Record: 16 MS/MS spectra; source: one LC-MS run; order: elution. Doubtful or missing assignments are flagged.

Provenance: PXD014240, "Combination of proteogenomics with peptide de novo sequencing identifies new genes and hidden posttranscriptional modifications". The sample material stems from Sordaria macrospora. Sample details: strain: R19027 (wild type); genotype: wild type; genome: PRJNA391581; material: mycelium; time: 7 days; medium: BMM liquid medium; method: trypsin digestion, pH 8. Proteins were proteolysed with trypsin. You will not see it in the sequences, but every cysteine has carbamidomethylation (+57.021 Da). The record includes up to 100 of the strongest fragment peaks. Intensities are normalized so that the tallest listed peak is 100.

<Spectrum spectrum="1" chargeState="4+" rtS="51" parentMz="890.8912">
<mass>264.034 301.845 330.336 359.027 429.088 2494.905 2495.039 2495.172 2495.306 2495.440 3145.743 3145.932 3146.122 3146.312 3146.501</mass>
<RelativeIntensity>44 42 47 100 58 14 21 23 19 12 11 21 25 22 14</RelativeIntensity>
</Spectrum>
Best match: unknown

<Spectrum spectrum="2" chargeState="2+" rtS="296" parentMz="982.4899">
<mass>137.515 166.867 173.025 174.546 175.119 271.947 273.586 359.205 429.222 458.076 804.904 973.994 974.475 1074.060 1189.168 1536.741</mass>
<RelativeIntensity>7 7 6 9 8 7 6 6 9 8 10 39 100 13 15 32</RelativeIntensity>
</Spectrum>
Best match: unidentified

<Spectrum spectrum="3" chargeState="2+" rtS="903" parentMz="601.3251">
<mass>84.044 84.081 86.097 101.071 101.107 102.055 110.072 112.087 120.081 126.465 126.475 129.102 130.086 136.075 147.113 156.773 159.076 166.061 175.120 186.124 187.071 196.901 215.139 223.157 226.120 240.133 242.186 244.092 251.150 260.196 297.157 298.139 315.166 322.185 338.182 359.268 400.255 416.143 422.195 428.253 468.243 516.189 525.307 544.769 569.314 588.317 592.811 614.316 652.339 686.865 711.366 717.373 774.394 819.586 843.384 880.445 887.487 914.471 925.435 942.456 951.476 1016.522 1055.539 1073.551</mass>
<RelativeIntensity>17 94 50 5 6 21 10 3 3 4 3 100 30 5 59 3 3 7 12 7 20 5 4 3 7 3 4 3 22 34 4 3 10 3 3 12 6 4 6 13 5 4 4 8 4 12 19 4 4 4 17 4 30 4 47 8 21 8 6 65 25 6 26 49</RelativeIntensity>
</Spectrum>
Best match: no reliable match

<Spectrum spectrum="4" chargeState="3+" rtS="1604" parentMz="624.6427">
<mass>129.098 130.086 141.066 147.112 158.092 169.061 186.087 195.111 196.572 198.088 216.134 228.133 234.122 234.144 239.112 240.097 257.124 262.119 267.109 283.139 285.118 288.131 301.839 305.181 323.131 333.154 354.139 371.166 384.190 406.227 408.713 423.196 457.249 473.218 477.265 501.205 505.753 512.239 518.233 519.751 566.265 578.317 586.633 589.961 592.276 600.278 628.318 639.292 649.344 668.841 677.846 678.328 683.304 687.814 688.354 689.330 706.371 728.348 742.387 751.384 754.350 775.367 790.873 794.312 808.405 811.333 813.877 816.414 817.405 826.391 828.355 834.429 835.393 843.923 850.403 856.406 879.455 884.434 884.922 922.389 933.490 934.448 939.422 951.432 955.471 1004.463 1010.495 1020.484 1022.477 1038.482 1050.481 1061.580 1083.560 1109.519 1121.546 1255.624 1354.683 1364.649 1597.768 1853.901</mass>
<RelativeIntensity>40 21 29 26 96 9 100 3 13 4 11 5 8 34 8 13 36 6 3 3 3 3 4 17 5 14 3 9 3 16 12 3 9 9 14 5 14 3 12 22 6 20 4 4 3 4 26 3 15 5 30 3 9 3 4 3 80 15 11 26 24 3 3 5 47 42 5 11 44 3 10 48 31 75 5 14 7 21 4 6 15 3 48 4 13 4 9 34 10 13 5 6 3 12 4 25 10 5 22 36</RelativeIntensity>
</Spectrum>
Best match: unidentified

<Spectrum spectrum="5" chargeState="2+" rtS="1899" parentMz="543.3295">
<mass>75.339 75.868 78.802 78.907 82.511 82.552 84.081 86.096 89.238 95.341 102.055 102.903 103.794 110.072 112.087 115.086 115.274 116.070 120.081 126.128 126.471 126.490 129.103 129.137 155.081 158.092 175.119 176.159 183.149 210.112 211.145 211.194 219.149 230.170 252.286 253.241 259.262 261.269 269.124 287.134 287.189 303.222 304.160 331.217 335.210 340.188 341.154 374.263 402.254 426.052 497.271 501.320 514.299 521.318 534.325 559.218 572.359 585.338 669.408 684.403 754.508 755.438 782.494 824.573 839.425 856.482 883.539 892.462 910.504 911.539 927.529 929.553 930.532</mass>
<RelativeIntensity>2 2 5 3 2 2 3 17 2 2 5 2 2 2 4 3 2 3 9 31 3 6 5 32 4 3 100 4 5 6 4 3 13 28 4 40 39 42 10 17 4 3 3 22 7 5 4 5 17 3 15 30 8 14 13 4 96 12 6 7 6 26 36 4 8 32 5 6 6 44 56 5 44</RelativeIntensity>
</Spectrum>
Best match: unidentified

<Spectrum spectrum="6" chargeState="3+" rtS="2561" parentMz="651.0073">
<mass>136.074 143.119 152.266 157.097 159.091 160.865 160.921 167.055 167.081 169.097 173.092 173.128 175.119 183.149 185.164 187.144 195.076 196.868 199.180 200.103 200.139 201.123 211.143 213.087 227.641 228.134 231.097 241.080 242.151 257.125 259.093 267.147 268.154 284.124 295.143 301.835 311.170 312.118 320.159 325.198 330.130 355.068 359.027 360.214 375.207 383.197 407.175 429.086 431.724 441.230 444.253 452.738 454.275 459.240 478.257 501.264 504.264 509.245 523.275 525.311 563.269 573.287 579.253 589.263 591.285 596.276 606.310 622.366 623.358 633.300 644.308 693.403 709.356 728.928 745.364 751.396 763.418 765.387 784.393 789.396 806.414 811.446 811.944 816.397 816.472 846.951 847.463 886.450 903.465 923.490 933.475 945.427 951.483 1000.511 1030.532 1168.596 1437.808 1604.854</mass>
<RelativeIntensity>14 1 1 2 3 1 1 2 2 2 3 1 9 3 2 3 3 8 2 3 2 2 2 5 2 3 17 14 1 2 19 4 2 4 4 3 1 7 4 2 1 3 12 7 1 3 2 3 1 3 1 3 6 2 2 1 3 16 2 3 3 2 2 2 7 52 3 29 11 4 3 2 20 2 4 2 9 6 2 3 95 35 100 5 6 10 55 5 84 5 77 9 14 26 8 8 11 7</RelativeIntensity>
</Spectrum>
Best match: none found

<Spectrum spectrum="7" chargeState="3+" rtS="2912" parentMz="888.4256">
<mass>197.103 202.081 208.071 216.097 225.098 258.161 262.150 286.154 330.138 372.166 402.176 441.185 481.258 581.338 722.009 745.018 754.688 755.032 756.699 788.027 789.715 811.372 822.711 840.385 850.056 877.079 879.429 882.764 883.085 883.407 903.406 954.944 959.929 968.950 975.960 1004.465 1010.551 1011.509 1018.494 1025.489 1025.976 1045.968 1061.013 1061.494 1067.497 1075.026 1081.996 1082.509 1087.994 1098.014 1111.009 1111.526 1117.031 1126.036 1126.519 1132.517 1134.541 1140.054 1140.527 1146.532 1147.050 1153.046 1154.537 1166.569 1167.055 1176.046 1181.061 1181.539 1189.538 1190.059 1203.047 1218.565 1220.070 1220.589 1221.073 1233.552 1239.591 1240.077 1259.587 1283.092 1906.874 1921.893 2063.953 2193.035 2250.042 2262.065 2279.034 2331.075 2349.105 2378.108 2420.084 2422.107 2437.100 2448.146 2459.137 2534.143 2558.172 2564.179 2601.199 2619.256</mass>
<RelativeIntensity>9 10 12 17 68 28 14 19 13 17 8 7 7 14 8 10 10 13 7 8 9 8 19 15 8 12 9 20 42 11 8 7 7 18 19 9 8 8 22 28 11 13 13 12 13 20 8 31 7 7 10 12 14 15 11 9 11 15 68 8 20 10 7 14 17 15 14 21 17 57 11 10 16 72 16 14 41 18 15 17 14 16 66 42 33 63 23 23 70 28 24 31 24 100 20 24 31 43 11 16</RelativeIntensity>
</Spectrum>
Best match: unknown

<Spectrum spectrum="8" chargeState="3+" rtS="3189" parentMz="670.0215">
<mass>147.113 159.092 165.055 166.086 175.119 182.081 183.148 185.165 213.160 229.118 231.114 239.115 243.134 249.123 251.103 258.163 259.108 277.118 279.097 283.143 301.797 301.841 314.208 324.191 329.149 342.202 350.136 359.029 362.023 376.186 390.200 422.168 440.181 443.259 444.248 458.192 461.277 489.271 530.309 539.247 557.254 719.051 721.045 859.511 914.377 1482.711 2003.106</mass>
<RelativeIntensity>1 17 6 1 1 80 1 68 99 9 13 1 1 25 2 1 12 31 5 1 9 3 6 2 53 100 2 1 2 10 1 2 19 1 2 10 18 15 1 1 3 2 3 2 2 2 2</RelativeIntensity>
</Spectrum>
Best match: no confident match

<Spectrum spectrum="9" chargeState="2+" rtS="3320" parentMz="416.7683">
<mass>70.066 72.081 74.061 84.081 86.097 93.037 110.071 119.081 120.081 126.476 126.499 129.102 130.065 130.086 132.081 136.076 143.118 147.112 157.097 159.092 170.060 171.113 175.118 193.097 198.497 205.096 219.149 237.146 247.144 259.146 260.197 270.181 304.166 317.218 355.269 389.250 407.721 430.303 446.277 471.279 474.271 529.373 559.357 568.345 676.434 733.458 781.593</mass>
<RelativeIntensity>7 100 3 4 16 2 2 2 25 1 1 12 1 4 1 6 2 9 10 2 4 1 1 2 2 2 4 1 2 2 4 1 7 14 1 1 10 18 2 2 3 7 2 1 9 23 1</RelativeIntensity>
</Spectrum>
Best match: none found

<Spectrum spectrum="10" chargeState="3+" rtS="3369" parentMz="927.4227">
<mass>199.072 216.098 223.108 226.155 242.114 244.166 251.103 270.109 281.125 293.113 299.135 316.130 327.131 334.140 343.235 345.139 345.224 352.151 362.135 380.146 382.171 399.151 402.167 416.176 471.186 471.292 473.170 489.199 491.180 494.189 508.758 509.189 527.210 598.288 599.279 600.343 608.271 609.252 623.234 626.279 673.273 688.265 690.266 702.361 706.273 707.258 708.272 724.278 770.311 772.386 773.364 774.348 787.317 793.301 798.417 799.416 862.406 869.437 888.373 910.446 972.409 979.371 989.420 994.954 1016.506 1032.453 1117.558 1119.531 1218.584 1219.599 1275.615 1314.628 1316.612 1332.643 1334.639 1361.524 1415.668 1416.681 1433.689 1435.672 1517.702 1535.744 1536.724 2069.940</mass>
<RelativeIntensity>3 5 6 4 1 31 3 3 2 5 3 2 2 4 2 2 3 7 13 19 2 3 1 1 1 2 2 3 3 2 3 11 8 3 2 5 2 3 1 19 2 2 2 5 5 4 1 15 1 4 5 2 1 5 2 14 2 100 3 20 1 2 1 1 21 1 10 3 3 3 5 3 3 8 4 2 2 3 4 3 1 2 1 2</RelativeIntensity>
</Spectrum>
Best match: none found

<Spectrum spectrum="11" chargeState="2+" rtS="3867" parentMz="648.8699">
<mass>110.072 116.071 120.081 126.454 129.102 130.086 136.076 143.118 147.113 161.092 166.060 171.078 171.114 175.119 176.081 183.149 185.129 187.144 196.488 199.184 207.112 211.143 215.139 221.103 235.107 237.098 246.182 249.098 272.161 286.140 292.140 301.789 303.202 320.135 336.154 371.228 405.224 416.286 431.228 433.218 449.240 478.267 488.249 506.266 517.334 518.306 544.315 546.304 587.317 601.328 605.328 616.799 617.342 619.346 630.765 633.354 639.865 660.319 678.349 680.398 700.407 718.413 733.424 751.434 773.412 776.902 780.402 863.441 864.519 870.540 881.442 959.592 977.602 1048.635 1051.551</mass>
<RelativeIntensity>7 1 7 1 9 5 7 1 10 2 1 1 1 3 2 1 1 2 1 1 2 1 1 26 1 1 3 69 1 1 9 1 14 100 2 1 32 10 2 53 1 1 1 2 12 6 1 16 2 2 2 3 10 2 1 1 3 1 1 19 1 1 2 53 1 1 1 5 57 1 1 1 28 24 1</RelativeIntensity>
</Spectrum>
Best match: none found

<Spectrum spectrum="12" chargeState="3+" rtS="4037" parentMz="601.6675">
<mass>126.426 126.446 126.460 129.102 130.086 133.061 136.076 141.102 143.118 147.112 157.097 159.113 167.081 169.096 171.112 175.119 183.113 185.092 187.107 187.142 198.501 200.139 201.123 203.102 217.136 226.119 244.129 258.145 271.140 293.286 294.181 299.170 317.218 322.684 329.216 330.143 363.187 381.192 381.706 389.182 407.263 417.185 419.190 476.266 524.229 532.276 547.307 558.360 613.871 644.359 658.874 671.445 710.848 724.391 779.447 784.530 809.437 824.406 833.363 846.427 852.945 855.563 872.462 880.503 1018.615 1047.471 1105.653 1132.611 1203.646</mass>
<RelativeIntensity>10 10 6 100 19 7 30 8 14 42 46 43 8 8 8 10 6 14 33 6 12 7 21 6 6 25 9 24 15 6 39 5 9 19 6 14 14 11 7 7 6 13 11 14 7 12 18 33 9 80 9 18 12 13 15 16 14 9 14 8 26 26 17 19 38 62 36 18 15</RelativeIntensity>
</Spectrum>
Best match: none found

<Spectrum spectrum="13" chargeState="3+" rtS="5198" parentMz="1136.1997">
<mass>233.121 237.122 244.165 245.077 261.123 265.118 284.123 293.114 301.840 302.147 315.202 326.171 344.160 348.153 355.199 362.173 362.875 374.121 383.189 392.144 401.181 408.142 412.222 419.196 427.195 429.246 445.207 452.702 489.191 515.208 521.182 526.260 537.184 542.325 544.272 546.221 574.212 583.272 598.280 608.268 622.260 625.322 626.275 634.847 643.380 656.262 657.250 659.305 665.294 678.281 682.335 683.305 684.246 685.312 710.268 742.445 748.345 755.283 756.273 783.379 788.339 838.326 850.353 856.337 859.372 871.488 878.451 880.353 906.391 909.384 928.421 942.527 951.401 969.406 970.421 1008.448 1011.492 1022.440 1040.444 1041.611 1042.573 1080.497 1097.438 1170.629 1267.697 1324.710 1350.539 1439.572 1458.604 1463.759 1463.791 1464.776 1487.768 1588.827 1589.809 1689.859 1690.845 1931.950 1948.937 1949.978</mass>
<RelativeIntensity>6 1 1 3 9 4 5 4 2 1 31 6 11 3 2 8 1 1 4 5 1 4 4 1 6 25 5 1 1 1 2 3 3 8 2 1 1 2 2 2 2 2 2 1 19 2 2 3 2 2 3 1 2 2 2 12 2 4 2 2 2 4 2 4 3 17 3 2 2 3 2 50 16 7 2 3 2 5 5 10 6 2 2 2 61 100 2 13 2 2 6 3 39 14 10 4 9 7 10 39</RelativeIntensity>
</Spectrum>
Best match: unassigned

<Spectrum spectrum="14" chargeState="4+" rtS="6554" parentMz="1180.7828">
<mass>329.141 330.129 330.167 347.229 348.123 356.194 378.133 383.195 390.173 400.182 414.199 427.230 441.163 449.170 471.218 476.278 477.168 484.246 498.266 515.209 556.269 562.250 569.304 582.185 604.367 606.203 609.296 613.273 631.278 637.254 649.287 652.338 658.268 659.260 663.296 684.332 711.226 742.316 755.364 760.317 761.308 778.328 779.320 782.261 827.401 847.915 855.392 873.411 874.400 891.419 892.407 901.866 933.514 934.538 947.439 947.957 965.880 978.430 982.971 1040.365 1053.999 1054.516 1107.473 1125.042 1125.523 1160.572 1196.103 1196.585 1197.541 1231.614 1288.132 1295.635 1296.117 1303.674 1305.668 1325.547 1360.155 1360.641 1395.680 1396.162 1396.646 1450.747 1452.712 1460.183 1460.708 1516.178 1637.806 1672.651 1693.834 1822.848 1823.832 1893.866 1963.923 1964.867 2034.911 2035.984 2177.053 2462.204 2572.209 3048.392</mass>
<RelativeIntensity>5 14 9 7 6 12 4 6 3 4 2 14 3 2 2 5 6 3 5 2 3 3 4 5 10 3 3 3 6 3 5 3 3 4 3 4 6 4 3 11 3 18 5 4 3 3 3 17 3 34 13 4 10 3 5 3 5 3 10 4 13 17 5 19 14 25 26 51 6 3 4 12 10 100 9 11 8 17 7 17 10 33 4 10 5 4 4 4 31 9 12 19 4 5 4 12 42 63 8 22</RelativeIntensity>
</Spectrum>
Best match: unassigned

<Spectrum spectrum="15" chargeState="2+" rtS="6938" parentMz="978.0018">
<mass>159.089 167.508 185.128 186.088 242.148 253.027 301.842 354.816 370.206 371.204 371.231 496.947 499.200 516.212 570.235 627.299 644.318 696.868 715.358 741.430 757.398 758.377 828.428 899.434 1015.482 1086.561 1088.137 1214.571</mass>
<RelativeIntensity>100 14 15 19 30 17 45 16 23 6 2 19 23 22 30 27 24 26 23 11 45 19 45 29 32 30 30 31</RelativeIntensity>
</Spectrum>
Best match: unassigned

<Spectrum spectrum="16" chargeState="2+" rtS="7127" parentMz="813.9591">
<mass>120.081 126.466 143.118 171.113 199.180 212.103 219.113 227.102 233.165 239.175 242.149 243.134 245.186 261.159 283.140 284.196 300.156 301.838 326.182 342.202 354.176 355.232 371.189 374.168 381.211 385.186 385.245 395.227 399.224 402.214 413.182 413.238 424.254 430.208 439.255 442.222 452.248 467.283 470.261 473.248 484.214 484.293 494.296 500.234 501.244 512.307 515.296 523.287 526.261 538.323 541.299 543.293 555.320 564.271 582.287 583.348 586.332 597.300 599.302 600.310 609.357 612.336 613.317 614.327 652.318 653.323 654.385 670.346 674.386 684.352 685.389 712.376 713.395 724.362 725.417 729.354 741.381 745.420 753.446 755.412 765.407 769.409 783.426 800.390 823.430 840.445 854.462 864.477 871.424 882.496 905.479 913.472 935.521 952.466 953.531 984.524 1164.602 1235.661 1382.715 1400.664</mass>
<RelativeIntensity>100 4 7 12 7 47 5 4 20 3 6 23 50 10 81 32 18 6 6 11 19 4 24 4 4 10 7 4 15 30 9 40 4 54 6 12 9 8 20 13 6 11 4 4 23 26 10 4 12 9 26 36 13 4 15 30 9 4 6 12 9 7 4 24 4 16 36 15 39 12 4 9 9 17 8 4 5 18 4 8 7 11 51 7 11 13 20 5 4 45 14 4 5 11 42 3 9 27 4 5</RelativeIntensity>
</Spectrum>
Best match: unassigned